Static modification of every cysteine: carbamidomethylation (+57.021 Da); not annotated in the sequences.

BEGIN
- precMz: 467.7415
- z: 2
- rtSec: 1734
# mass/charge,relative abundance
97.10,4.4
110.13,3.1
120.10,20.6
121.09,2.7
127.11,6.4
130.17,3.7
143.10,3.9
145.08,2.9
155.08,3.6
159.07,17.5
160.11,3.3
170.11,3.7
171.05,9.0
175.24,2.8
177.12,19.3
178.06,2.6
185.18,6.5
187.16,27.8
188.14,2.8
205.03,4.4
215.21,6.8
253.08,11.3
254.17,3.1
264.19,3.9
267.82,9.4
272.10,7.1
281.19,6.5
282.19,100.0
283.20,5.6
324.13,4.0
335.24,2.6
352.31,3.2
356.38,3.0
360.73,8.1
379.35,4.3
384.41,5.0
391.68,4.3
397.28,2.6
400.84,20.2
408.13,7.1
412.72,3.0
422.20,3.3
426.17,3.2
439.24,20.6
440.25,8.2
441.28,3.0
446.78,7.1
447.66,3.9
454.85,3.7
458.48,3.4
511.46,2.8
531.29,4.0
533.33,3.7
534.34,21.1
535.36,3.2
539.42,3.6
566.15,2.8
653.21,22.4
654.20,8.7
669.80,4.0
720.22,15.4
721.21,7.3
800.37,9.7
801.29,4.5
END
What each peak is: {"y1 +R[Label:13C(6)15N(4)]": 185.18, "y2 +P": 282.19, "y3 +D": 397.28, "y4 +H": 534.34, "y4(2+)": 267.82, "y5 +W": 720.22, "y5(2+)": 360.73, "b2 +TL": 215.21, "b5 +WHD": 653.21, "y2-H2O": 264.19, "a2": 187.16, "H immonium": 110.13, "W immonium": 159.07, "y4 M+1": 535.36, "b5 M+1": 654.20, "y5 M+1": 721.21}
Ranked matches:
1. TLWHDPR[Label:13C(6)15N(4)] 0.98
Mods: a heavy SILAC label on R7
Formula: C36[13C]6H61N9[15N]4O11
Mass error: -1.3 ppm
Intensity explained: 49%
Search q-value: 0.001
Measured neutral mass: 933.468 Da
Residues the ladder does not order: T1-L2

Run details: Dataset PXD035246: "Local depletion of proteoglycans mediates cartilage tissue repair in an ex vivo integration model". Taxonomy: Sus scrofa domesticus. Experimental condition: material: articular cartilage explant; medium: SILAC DMEM with 10% dialyzed FBS, heavy arginine and lysine. Digestion: trypsin. Setup: Orbitrap Fusion Lumos, HCD. MS2 resolution: low (0.5 m/z tolerance).